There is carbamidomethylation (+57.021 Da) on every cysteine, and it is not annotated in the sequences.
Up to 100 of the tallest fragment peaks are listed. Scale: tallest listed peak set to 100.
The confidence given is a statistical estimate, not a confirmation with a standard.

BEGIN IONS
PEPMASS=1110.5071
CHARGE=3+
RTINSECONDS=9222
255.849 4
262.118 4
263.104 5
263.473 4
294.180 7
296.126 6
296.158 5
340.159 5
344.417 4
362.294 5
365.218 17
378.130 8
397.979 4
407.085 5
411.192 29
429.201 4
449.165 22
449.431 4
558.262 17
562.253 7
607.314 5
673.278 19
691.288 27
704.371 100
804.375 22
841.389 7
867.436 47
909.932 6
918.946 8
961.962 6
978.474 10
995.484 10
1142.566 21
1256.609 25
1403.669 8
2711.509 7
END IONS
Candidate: EIADFDIFDDPESPFSTFNFQYPNQAFK
Assignment confidence: probable, 90%
Calculated mass: 3328.4877 Da
Matched intensity: 87%
Bonds covered: 13 of 27
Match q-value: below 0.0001
Order not shown by the fragments: E1-D4, F5-D6, F8-E12, S13-T17, N24-Q25, F27-K28
Ions assigned: 294.180 y2, 365.218 y3, 607.314 y5, 704.371 y6, 867.436 y7, 995.484 y8, 1142.566 y9, 1256.609 y10, 1403.669 y11, 961.962 y16²⁺, 429.201 b4, 691.288 b6, 804.375 b7, 978.474 y8-NH3, 909.932 y15-NH3²⁺, 296.158 b3-H2O, 411.192 b4-H2O, 558.262 b5-H2O, 673.278 b6-H2O, 262.118 internal-FN, 263.104 internal-DF, 340.159 internal-PNQ, 378.130 internal-DFD, 449.165 internal-ADFD

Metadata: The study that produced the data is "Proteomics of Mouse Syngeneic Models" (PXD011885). Taxonomy: Mus musculus. The sample: strain: 4T1; tumor type: breast cancer; extract: membrane-enriched fraction. Enzyme used for proteolysis: trypsin. The fragmentation method was HCD, and the measurements were made on Q Exactive.